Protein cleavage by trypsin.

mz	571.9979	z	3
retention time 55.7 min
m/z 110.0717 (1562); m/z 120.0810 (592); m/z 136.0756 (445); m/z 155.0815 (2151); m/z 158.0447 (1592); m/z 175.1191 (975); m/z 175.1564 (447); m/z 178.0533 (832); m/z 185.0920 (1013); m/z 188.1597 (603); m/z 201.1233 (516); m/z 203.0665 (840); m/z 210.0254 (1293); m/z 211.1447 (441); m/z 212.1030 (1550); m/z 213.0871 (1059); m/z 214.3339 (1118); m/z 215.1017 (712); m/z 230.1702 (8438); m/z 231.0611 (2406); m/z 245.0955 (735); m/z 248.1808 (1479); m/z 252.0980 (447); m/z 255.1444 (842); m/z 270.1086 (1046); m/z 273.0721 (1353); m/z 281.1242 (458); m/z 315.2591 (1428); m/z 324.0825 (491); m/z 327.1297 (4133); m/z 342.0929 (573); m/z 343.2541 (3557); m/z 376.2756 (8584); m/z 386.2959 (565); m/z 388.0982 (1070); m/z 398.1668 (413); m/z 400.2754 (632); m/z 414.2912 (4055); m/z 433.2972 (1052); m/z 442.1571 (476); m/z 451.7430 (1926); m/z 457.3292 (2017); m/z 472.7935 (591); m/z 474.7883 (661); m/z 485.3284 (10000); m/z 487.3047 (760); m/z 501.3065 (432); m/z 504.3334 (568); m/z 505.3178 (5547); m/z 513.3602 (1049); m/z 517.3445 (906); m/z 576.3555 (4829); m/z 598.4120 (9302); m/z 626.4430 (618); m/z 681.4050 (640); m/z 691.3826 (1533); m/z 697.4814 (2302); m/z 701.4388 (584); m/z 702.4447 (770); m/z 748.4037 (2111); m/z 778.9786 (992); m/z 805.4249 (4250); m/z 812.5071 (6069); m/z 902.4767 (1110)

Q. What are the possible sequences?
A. (tmt)-LAALVDPGGDAEK(tmt), probability 99%

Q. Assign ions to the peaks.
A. 376.2756 -> y1, 505.3178 -> y2, 576.3555 -> y3, 691.3826 -> y4, 748.4037 -> y5, 805.4249 -> y6, 902.4767 -> y7, 451.7430 -> y7 2+, 343.2541 -> b1, 414.2912 -> b2, 485.3284 -> b3, 598.4120 -> b4, 697.4814 -> b5, 812.5071 -> b6, 487.3047 -> y2-H2O, 315.2591 -> a1, 386.2959 -> a2, 457.3292 -> a3, 155.0815 -> int PG, 185.0920 -> int DP-CO, 212.1030 -> int PGG, 213.0871 -> int DP, 215.1017 -> int VD, 270.1086 -> int DPG, 327.1297 -> int DPGG, 398.1668 -> int PGGDA, 230.1702 -> intact tag

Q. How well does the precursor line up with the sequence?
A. m/z calculated: 571.9978. Resulting error: +0.2 ppm.

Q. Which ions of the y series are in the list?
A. y1, y2, y3, y4, y5, y6 and y7.